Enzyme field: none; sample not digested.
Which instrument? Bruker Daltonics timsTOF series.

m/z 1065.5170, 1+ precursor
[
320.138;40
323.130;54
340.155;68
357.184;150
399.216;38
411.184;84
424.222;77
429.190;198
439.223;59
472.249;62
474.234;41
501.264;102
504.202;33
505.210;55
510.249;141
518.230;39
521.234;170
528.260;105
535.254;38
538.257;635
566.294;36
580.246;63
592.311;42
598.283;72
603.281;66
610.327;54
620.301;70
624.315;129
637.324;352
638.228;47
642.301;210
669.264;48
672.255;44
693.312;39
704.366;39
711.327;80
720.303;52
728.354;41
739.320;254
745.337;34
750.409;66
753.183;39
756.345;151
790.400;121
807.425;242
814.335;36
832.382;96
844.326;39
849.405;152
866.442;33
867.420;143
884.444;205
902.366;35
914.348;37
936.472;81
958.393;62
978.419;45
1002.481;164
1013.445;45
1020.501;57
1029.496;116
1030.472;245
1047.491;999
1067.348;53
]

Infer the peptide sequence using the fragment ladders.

Converting the precursor at m/z 1065.5170 (1+) to neutral mass gives 1064.510 Da.

y series (read from the C-terminus; start 19.018, water plus a proton):
y? 424.222: +405.204 = an unread stretch
y? 538.257: +114.035 = N
y? 637.324: +99.067 = V
y? 750.409: +113.085 = L/I
y? 807.425: +57.016 = G
y? 936.472: +129.047 = E
Last y ion to whole peptide (MH+): 129.05 = E

From the N-terminus, the b series, with one proton (1.007) as its origin:
b? 429.190: +428.183 = an unread stretch
b? 528.260: +99.070 = V
b? 642.301: +114.041 = N
b? 756.345: +114.044 = N
b? 884.444: +128.099 = K
From: last b ion; to: whole peptide (MH+ - H2O); difference: 163.06 = Y

The spectrum matches EEGLVNNKY, whose calculated mass is 1064.514 Da. Note that the steps do not separate L from I.

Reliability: 99%
Labelled peaks: 357.184 int NNK; 399.216 int EGLV; 411.184 b4-H2O; 424.222 y3; 429.190 b4; 510.249 b5-H2O; 521.234 y4-NH3; 528.260 b5; 538.257 y4; 620.301 y5-NH3; 637.324 y5; 642.301 b6; 728.354 a7; 739.320 b7-NH3; 750.409 y6; 756.345 b7; 790.400 y7-NH3; 807.425 y7; 866.442 b8-H2O; 867.420 b8-NH3; 884.444 b8; 936.472 y8; 1047.491 precursor-H2O